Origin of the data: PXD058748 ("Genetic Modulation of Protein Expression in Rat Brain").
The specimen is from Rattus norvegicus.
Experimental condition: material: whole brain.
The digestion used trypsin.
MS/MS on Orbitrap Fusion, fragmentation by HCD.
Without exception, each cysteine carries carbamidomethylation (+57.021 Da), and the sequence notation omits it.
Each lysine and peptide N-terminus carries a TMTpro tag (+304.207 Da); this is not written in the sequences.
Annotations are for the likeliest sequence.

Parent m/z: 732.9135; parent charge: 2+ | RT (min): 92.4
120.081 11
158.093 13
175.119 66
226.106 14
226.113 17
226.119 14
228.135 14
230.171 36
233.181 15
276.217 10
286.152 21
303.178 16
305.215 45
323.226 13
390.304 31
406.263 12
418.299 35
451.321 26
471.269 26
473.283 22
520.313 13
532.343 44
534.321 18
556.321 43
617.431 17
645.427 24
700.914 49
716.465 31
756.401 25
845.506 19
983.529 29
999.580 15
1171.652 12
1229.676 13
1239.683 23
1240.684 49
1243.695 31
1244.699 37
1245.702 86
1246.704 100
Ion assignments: 175.119 (y1 +R) | 303.178 (y2 +Q) | 473.283 (y4 +AV) | 418.299 (b1 +I) | 532.343 (b2 +N) | 645.427 (b3 +I) | 716.465 (b4 +A) | 845.506 (b5 +E) | 158.093 (y1-NH3) | 286.152 (y2-NH3) | 556.321 (y5-CH4SO) | 756.401 (y7-CH4SO) | 983.529 (y9-CH4SO) | 999.580 (b7-CH4SO) | 390.304 (a1) | 617.431 (a3) | 700.914 (prec-CH4SO 2+) | 305.215 (cleaved tag)
Hits:
#1 INIAEM[Oxidation]AVQR (99%)
Modifications: oxidation on M6 | Elemental formula: C56[13C]7H110N16[15N]2O19S | Calculated monoisotopic mass: 1463.8091 Da | Error: +2.3 ppm | Intensity explained: 48% | Protein's organism: Rattus norvegicus | Measured neutral mass: 1463.812 Da | Order not shown by the fragments: A7-V8